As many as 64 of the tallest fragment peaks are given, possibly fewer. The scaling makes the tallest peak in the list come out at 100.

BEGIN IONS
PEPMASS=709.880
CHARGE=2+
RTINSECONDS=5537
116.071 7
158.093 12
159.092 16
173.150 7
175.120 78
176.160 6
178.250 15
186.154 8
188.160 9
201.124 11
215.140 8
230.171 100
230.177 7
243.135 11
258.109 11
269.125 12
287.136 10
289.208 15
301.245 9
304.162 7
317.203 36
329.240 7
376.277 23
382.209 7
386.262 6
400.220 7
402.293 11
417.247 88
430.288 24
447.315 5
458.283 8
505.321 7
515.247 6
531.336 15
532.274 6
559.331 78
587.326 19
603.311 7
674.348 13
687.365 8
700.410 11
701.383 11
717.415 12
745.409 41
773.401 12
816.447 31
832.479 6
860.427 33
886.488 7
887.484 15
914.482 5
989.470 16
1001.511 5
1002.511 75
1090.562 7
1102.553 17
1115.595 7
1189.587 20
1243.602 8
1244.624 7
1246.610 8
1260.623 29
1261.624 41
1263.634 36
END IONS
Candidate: (tmt)-SLEWAADLER
ID confidence: 0.99
Mods: a TMT 6/10/11-plex tag on the N-terminus | Share of listed intensity explained: 67% | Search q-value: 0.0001 | From protein: Uncharacterized protein (Dhaf_2184, B8FSK7) | Species: Desulfitobacterium hafniense | Order taken from the database: none
Assignments:
y1-NH3 158.093
W immonium 159.092
y1 175.120
internal LE-CO 215.140
cleaved tag 230.171
internal LE 243.135
internal AAD 258.109
y2-NH3 287.136
a1 289.208
y2 304.162
b1 317.203
y3-NH3 400.220
a2 402.293
y3 417.247
b2 430.288
y4-NH3 515.247
a3 531.336
y4 532.274
b3 559.331
y5 603.311
y6 674.348
a4 717.415
b4 745.409
b5 816.447
y7 860.427
b6 887.484
y8 989.470
b7 1002.511
y9 1102.553
b8 1115.595

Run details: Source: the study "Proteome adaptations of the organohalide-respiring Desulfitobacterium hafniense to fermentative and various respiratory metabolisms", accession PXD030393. Material from Desulfitobacterium hafniense DCB-2 was analysed. The sample: strain: DCB-2; material: cells; extract: OFF-Gel peptide fraction; fraction: 01. Proteins were cut into peptides with trypsin. MS2 spectra: HCD, acquired on Orbitrap Fusion Lumos.